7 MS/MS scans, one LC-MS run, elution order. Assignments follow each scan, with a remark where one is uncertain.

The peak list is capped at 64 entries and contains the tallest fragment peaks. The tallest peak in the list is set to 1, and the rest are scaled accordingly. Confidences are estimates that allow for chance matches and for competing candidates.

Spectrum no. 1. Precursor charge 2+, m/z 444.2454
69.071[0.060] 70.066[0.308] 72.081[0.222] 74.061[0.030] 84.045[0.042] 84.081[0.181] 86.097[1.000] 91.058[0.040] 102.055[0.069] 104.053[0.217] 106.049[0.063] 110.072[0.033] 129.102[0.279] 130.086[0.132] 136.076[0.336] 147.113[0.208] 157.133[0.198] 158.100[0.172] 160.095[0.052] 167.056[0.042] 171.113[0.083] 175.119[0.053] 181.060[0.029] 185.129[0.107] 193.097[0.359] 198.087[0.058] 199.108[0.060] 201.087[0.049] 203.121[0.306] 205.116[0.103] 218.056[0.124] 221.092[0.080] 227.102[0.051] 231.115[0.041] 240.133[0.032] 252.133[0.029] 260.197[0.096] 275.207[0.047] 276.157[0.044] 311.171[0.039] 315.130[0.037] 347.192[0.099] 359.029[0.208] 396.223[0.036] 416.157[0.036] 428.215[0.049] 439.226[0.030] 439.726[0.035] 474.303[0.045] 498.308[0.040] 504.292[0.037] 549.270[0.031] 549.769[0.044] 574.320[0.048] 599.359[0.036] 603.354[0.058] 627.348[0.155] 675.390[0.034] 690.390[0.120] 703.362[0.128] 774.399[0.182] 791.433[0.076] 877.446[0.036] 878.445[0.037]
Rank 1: IAENIAEK
ID confidence: very strong
Assigned peaks:
69.071[0.060][none] 70.066[0.308][none] 72.081[0.222][none] 74.061[0.030][none] 84.045[0.042][immonium E-H2O] 84.081[0.181][immonium K-NH3] 86.097[1.000][immonium L/I] 91.058[0.040][none] 102.055[0.069][immonium E] 104.053[0.217][none] 106.049[0.063][none] 110.072[0.033][none] 129.102[0.279][y1-H2O] 130.086[0.132][y1-NH3] 136.076[0.336][none] 147.113[0.208][y1] 157.133[0.198][a2] 158.100[0.172][none] 160.095[0.052][none] 167.056[0.042][none] 171.113[0.083][none] 175.119[0.053][none] 181.060[0.029][none] 185.129[0.107][b2] 193.097[0.359][none] 198.087[0.058][none] 199.108[0.060][none] 201.087[0.049][none] 203.121[0.306][none] 205.116[0.103][none] 218.056[0.124][none] 221.092[0.080][none] 227.102[0.051][none] 231.115[0.041][none] 240.133[0.032][none] 252.133[0.029][none] 260.197[0.096][none] 275.207[0.047][none] 276.157[0.044][y2] 311.171[0.039][none] 315.130[0.037][internal AEN] 347.192[0.099][y3] 359.029[0.208][none] 396.223[0.036][none] 416.157[0.036][none] 428.215[0.049][b4] 439.226[0.030][none] 439.726[0.035][none] 474.303[0.045][none] 498.308[0.040][none] 504.292[0.037][none] 549.270[0.031][none] 549.769[0.044][none] 574.320[0.048][y5] 599.359[0.036][none] 603.354[0.058][none] 627.348[0.155][none] 675.390[0.034][none] 690.390[0.120][none] 703.362[0.128][y6] 774.399[0.182][y7] 791.433[0.076][none] 877.446[0.036][none] 878.445[0.037][none]

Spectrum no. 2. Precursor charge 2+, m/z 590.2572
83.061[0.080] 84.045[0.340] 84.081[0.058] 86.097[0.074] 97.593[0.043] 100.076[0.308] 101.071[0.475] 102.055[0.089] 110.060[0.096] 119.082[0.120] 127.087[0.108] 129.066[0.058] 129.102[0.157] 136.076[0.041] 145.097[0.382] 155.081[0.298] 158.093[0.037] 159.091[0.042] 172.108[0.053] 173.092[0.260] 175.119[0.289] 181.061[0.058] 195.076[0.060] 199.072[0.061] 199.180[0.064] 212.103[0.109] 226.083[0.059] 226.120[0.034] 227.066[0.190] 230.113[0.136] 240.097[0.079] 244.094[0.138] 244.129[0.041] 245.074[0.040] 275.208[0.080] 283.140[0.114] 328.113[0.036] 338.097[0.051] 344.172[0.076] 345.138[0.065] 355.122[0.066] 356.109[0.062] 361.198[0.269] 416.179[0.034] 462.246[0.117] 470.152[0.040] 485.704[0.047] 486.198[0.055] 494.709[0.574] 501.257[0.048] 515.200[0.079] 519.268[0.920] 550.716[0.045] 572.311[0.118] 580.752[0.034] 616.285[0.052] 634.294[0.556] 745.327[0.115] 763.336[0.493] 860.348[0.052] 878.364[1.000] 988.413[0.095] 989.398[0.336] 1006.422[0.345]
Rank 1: ATQDEDGTWR via the M+1 peak
ID confidence: very strong
Assigned peaks:
83.061[0.080][none] 84.045[0.340][immonium E-H2O] 84.081[0.058][none] 86.097[0.074][none] 97.593[0.043][none] 100.076[0.308][none] 101.071[0.475][immonium Q] 102.055[0.089][immonium E] 110.060[0.096][none] 119.082[0.120][none] 127.087[0.108][none] 129.066[0.058][none] 129.102[0.157][none] 136.076[0.041][none] 145.097[0.382][a2] 155.081[0.298][b2-H2O] 158.093[0.037][y1-NH3] 159.091[0.042][immonium W] 172.108[0.053][none] 173.092[0.260][b2] 175.119[0.289][y1] 181.061[0.058][none] 195.076[0.060][none] 199.072[0.061][none] 199.180[0.064][none] 212.103[0.109][internal TQ-H2O] 226.083[0.059][none] 226.120[0.034][none] 227.066[0.190][none] 230.113[0.136][internal TQ] 240.097[0.079][none] 244.094[0.138][internal QD] 244.129[0.041][none] 245.074[0.040][none] 275.208[0.080][none] 283.140[0.114][b3-H2O] 328.113[0.036][none] 338.097[0.051][none] 344.172[0.076][y2-NH3] 345.138[0.065][internal TQD] 355.122[0.066][none] 356.109[0.062][none] 361.198[0.269][y2] 416.179[0.034][b4] 462.246[0.117][y3] 470.152[0.040][none] 485.704[0.047][none] 486.198[0.055][none] 494.709[0.574][y8-H2O^2] 501.257[0.048][y4-H2O] 515.200[0.079][none] 519.268[0.920][y4] 550.716[0.045][none] 572.311[0.118][none] 580.752[0.034][precursor-H2O^2] 616.285[0.052][y5-H2O] 634.294[0.556][y5] 745.327[0.115][y6-H2O] 763.336[0.493][y6] 860.348[0.052][y7-H2O] 878.364[1.000][y7] 988.413[0.095][y8-H2O] 989.398[0.336][y8-NH3] 1006.422[0.345][y8]

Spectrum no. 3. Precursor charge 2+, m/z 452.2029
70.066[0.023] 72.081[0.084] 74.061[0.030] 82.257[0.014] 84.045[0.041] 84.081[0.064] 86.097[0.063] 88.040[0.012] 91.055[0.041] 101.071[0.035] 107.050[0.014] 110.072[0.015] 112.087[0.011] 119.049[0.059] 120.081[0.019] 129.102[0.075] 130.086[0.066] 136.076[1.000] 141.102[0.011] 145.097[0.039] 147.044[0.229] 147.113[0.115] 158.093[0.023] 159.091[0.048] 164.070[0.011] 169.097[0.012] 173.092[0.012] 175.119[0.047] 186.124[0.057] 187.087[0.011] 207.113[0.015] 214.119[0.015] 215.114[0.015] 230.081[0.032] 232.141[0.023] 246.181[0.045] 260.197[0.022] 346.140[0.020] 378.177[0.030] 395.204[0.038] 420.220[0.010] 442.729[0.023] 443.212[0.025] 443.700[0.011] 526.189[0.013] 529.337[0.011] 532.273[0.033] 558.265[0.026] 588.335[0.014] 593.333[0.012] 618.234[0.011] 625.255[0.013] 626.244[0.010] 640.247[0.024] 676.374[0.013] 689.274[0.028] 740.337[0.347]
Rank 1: YQ[-17.0265]AYYGR
ID confidence: moderate
Assigned peaks:
70.066[0.023][none] 72.081[0.084][none] 74.061[0.030][none] 82.257[0.014][none] 84.045[0.041][none] 84.081[0.064][none] 86.097[0.063][none] 88.040[0.012][none] 91.055[0.041][none] 101.071[0.035][none] 107.050[0.014][none] 110.072[0.015][none] 112.087[0.011][immonium R-NH3] 119.049[0.059][none] 120.081[0.019][none] 129.102[0.075][none] 130.086[0.066][none] 136.076[1.000][immonium Y] 141.102[0.011][none] 145.097[0.039][none] 147.044[0.229][none] 147.113[0.115][none] 158.093[0.023][y1-NH3] 159.091[0.048][none] 164.070[0.011][none] 169.097[0.012][none] 173.092[0.012][none] 175.119[0.047][y1] 186.124[0.057][none] 187.087[0.011][none] 207.113[0.015][none] 214.119[0.015][none] 215.114[0.015][y2-NH3] 230.081[0.032][none] 232.141[0.023][y2] 246.181[0.045][none] 260.197[0.022][none] 346.140[0.020][b3] 378.177[0.030][y3-NH3] 395.204[0.038][y3] 420.220[0.010][none] 442.729[0.023][none] 443.212[0.025][none] 443.700[0.011][none] 526.189[0.013][none] 529.337[0.011][none] 532.273[0.033][none] 558.265[0.026][y4] 588.335[0.014][none] 593.333[0.012][none] 618.234[0.011][none] 625.255[0.013][none] 626.244[0.010][none] 640.247[0.024][none] 676.374[0.013][none] 689.274[0.028][none] 740.337[0.347][y6]

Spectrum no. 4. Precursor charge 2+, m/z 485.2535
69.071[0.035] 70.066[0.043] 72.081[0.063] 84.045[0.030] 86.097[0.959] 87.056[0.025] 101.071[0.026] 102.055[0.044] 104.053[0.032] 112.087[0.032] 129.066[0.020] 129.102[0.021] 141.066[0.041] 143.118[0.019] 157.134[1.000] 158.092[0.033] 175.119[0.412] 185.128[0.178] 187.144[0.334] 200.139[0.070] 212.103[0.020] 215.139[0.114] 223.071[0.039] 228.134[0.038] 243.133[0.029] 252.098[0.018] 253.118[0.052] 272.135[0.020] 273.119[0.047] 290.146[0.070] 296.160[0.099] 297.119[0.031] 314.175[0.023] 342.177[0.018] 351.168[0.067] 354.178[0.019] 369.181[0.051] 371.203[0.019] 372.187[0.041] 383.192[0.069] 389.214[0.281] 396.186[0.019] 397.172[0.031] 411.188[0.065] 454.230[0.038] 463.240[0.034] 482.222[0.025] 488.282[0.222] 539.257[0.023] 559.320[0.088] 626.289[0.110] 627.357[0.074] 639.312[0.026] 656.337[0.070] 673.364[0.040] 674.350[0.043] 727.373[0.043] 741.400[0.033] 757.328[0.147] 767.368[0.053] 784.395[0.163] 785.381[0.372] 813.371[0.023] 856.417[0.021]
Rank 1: AIEN[-17.0265]AVVDR
ID confidence: moderate
Assigned peaks:
69.071[0.035][none] 70.066[0.043][none] 72.081[0.063][immonium V] 84.045[0.030][immonium E-H2O] 86.097[0.959][immonium L/I] 87.056[0.025][none] 101.071[0.026][none] 102.055[0.044][immonium E] 104.053[0.032][none] 112.087[0.032][immonium R-NH3] 129.066[0.020][none] 129.102[0.021][none] 141.066[0.041][none] 143.118[0.019][none] 157.134[1.000][a2] 158.092[0.033][y1-NH3] 175.119[0.412][y1] 185.128[0.178][b2] 187.144[0.334][none] 200.139[0.070][none] 212.103[0.020][none] 215.139[0.114][internal IE-CO] 223.071[0.039][none] 228.134[0.038][none] 243.133[0.029][internal IE] 252.098[0.018][none] 253.118[0.052][none] 272.135[0.020][y2-H2O] 273.119[0.047][y2-NH3] 290.146[0.070][y2] 296.160[0.099][b3-H2O] 297.119[0.031][none] 314.175[0.023][none] 342.177[0.018][none] 351.168[0.067][none] 354.178[0.019][none] 369.181[0.051][none] 371.203[0.019][y3-H2O] 372.187[0.041][y3-NH3] 383.192[0.069][a4] 389.214[0.281][y3] 396.186[0.019][none] 397.172[0.031][internal EN[-17.0265]AV] 411.188[0.065][b4] 454.230[0.038][a5] 463.240[0.034][none] 482.222[0.025][b5] 488.282[0.222][y4] 539.257[0.023][none] 559.320[0.088][y5] 626.289[0.110][none] 627.357[0.074][none] 639.312[0.026][y6-NH3] 656.337[0.070][y6] 673.364[0.040][none] 674.350[0.043][none] 727.373[0.043][none] 741.400[0.033][none] 757.328[0.147][none] 767.368[0.053][y7-H2O] 784.395[0.163][none] 785.381[0.372][y7] 813.371[0.023][none] 856.417[0.021][none]

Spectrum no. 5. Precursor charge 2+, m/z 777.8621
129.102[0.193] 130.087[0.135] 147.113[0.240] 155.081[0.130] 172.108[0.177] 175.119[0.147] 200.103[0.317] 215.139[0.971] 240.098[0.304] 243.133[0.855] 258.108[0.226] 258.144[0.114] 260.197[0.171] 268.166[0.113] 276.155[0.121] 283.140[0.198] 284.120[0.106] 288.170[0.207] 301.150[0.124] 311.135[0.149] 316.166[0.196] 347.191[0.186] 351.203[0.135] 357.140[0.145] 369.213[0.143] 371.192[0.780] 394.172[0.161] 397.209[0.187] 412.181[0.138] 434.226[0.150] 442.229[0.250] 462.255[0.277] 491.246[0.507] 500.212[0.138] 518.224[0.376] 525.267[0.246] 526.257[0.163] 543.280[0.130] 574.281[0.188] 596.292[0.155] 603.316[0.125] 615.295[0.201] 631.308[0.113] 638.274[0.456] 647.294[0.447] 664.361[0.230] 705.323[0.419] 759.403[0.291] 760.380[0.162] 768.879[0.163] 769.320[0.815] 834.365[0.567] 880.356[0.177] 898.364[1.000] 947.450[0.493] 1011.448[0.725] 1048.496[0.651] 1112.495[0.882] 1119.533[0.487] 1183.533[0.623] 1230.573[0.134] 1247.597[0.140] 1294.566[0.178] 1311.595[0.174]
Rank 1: LEQATLEMM[+15.9949]GSAEK via the M+1 peak
ID confidence: strong
Close rivals: LEQATLEM[+15.9949]MGSAEK via the M+1 peak (very weak)
Same sequence; the site is what is uncertain.
Assigned peaks (first sequence):
129.102[0.193][y1-H2O] 130.087[0.135][y1-NH3] 147.113[0.240][y1] 155.081[0.130][none] 172.108[0.177][internal QA-CO] 175.119[0.147][none] 200.103[0.317][internal QA] 215.139[0.971][a2] 240.098[0.304][internal EQ-H2O] 243.133[0.855][b2] 258.108[0.226][internal EQ] 258.144[0.114][y2-H2O] 260.197[0.171][none] 268.166[0.113][none] 276.155[0.121][y2] 283.140[0.198][internal QAT-H2O] 284.120[0.106][none] 288.170[0.207][none] 301.150[0.124][internal QAT] 311.135[0.149][none] 316.166[0.196][none] 347.191[0.186][y3] 351.203[0.135][none] 357.140[0.145][none] 369.213[0.143][none] 371.192[0.780][b3] 394.172[0.161][none] 397.209[0.187][none] 412.181[0.138][none] 434.226[0.150][y4] 442.229[0.250][b4] 462.255[0.277][none] 491.246[0.507][y5] 500.212[0.138][none] 518.224[0.376][none] 525.267[0.246][b5-H2O] 526.257[0.163][none] 543.280[0.130][b5] 574.281[0.188][y6-CH4SO] 596.292[0.155][none] 603.316[0.125][none] 615.295[0.201][none] 631.308[0.113][none] 638.274[0.456][none] 647.294[0.447][y12-H2O^2] 664.361[0.230][none] 705.323[0.419][y7-CH4SO] 759.403[0.291][none] 760.380[0.162][none] 768.879[0.163][none] 769.320[0.815][y7] 834.365[0.567][y8-CH4SO] 880.356[0.177][y8-H2O] 898.364[1.000][y8] 947.450[0.493][y9-CH4SO] 1011.448[0.725][y9] 1048.496[0.651][y10-CH4SO] 1112.495[0.882][y10] 1119.533[0.487][y11-CH4SO] 1183.533[0.623][y11] 1230.573[0.134][none] 1247.597[0.140][y12-CH4SO] 1294.566[0.178][y12-NH3] 1311.595[0.174][y12]

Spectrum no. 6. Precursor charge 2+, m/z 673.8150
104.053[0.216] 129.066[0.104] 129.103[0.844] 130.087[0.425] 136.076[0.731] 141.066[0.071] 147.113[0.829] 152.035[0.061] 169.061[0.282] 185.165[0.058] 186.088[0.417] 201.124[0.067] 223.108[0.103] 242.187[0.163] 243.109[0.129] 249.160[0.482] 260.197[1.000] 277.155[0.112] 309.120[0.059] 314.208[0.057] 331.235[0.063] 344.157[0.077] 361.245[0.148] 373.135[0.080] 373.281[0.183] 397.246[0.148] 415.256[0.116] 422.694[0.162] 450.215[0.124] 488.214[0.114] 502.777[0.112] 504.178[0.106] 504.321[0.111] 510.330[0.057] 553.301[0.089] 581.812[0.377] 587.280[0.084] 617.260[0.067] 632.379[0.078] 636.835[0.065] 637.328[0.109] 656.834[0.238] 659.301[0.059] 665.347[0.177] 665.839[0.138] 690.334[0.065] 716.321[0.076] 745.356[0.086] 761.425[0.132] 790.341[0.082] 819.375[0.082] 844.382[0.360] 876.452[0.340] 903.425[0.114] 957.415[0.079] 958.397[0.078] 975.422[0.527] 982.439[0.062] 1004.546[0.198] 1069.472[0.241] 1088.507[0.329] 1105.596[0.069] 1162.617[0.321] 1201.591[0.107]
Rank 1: LYSYEDEDALK via the M+1 peak
ID confidence: very strong
Assigned peaks:
104.053[0.216][none] 129.066[0.104][none] 129.103[0.844][y1-H2O] 130.087[0.425][y1-NH3] 136.076[0.731][immonium Y] 141.066[0.071][none] 147.113[0.829][y1] 152.035[0.061][none] 169.061[0.282][none] 185.165[0.058][none] 186.088[0.417][none] 201.124[0.067][none] 223.108[0.103][none] 242.187[0.163][y2-H2O] 243.109[0.129][none] 249.160[0.482][a2] 260.197[1.000][y2] 277.155[0.112][b2] 309.120[0.059][none] 314.208[0.057][y3-NH3] 331.235[0.063][y3] 344.157[0.077][none] 361.245[0.148][none] 373.135[0.080][none] 373.281[0.183][none] 397.246[0.148][none] 415.256[0.116][none] 422.694[0.162][none] 450.215[0.124][none] 488.214[0.114][none] 502.777[0.112][none] 504.178[0.106][none] 504.321[0.111][none] 510.330[0.057][none] 553.301[0.089][none] 581.812[0.377][none] 587.280[0.084][none] 617.260[0.067][none] 632.379[0.078][none] 636.835[0.065][none] 637.328[0.109][none] 656.834[0.238][none] 659.301[0.059][none] 665.347[0.177][none] 665.839[0.138][none] 690.334[0.065][y6] 716.321[0.076][none] 745.356[0.086][none] 761.425[0.132][none] 790.341[0.082][none] 819.375[0.082][y7] 844.382[0.360][none] 876.452[0.340][none] 903.425[0.114][none] 957.415[0.079][none] 958.397[0.078][none] 975.422[0.527][none] 982.439[0.062][y8] 1004.546[0.198][none] 1069.472[0.241][y9] 1088.507[0.329][none] 1105.596[0.069][none] 1162.617[0.321][none] 1201.591[0.107][none]

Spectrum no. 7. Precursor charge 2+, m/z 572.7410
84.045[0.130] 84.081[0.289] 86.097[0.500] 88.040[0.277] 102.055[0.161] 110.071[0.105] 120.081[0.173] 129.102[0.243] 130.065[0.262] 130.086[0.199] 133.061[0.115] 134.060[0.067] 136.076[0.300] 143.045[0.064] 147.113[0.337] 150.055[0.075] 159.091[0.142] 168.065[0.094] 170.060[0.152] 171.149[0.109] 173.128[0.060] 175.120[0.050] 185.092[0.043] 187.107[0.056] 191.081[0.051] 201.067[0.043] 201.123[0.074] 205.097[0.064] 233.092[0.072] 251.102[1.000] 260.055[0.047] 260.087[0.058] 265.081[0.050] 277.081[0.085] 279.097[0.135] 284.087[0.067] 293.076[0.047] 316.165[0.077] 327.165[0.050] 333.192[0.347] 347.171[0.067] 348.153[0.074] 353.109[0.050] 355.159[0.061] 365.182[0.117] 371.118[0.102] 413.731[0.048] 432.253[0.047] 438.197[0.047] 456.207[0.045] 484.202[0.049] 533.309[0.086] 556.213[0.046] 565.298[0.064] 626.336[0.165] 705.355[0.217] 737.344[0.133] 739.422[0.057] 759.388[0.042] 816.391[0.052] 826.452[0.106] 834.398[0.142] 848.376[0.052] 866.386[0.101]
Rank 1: DYEGDSIW[+31.9898]K
ID confidence: strong
Assigned peaks:
84.045[0.130][immonium E-H2O] 84.081[0.289][immonium K-NH3] 86.097[0.500][immonium L/I] 88.040[0.277][a1] 102.055[0.161][immonium E] 110.071[0.105][none] 120.081[0.173][none] 129.102[0.243][y1-H2O] 130.065[0.262][none] 130.086[0.199][y1-NH3] 133.061[0.115][none] 134.060[0.067][none] 136.076[0.300][immonium Y] 143.045[0.064][none] 147.113[0.337][y1] 150.055[0.075][none] 159.091[0.142][immonium W] 168.065[0.094][none] 170.060[0.152][none] 171.149[0.109][none] 173.128[0.060][internal SI-CO] 175.120[0.050][none] 185.092[0.043][none] 187.107[0.056][none] 191.081[0.051][none] 201.067[0.043][none] 201.123[0.074][internal SI] 205.097[0.064][none] 233.092[0.072][none] 251.102[1.000][a2] 260.055[0.047][none] 260.087[0.058][internal GDS] 265.081[0.050][none] 277.081[0.085][none] 279.097[0.135][b2] 284.087[0.067][none] 293.076[0.047][none] 316.165[0.077][none] 327.165[0.050][none] 333.192[0.347][none] 347.171[0.067][y2-H2O] 348.153[0.074][y2-NH3] 353.109[0.050][none] 355.159[0.061][none] 365.182[0.117][y2] 371.118[0.102][none] 413.731[0.048][none] 432.253[0.047][none] 438.197[0.047][none] 456.207[0.045][none] 484.202[0.049][none] 533.309[0.086][none] 556.213[0.046][none] 565.298[0.064][y4] 626.336[0.165][none] 705.355[0.217][none] 737.344[0.133][y6] 739.422[0.057][none] 759.388[0.042][none] 816.391[0.052][none] 826.452[0.106][none] 834.398[0.142][none] 848.376[0.052][y7-H2O] 866.386[0.101][y7]

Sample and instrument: The sample was taken from Segatella baroniae B14. Experimental condition: strain: B14; material: cells; medium: M2-B. Digestion of the proteins employed trypsin. Instrument: Q Exactive HF; fragmentation: HCD.